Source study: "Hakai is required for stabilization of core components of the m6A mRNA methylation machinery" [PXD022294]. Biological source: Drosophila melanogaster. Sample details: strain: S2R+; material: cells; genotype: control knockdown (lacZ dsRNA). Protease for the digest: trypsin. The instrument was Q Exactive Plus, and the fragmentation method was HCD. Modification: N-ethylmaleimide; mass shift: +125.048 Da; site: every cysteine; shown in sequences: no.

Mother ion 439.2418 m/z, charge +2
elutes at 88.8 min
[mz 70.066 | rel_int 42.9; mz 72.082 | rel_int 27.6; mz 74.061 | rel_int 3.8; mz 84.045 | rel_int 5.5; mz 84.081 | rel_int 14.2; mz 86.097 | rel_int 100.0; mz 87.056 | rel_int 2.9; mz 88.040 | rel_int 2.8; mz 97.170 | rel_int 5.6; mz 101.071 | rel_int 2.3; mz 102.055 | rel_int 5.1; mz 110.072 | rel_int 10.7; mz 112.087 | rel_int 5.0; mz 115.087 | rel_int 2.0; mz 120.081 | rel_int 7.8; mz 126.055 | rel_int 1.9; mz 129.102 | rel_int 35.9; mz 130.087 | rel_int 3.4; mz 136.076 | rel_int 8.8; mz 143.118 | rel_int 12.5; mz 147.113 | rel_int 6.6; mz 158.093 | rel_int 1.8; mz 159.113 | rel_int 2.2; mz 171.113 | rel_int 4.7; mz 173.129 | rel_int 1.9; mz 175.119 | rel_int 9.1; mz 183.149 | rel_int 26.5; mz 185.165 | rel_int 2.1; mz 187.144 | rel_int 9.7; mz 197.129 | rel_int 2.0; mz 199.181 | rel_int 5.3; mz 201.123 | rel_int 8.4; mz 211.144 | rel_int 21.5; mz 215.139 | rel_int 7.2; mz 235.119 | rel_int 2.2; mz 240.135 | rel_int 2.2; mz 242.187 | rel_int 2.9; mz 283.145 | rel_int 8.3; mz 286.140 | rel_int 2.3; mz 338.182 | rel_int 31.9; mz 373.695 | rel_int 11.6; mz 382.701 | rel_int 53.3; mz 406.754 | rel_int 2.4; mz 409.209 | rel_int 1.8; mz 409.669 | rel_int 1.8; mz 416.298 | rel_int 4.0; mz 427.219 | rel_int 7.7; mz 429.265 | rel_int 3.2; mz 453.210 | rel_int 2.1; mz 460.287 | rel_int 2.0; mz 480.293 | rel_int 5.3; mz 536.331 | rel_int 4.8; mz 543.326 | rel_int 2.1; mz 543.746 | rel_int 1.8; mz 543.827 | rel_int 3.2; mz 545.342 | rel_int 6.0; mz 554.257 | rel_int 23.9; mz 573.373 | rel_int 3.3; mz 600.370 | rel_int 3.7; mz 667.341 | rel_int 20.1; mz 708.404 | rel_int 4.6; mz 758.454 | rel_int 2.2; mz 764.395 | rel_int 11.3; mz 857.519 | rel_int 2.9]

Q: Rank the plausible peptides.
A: LPLTDYR 99%

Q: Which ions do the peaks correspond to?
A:
175.119	y1
338.182	y2
453.210	y3
554.257	y4
667.341	y5
764.395	y6
382.701	y6^2
211.144	b2
158.093	y1-NH3
373.695	y6-H2O^2
183.149	a2
187.144	int LT-CO
197.129	int LT-H2O
215.139	int LT
427.219	int PLTD
70.066	imm P
74.061	imm T
86.097	imm L/I
88.040	imm D
112.087	imm R-NH3
136.076	imm Y

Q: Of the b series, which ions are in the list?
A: b2.

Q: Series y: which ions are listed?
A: y1, y2, y3, y4, y5 and y6.

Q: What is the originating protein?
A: MIP04818p (CG14786-RA, C3KGM3), residues 197 to 203 (other genes whose proteins hold it: 1).